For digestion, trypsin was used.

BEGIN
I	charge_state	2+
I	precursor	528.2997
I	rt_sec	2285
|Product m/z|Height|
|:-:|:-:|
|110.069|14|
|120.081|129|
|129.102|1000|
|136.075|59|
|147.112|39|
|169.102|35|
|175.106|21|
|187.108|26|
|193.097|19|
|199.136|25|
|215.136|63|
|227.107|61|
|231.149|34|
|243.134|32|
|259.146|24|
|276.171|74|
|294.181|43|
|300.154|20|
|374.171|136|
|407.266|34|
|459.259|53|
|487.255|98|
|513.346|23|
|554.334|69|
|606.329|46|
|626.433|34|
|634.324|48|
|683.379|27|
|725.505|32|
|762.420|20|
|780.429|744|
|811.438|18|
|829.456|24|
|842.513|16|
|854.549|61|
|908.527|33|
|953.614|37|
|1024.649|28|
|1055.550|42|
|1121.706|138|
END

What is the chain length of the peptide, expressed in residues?
A total of 8 residues.

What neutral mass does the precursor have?
Multiplying (m/z − 1.00728) by 2 gives a neutral mass of 1054.585 Da.

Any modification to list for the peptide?
Modifications to report: none.

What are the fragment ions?
147.112 y(1) +K, 294.181 y(2) +F, 407.266 y(3) +L, 554.334 y(4) +F, 683.379 y(5) +E, 780.429 y(6) +P, 908.527 y(7) +K, 276.171 b(2) +FK, 762.420 b(6), 129.102 y(1)-H2O, 259.146 b(2)-NH3, 374.171 int. PEF, 487.255 int. PEFL, 634.324 int. PEFLF, 120.081 immonium F

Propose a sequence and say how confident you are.
FKPEFLFK (99%)

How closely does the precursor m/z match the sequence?
The theoretical m/z is 528.2999, which gives an error of -0.3 ppm.

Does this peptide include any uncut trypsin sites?
There are none.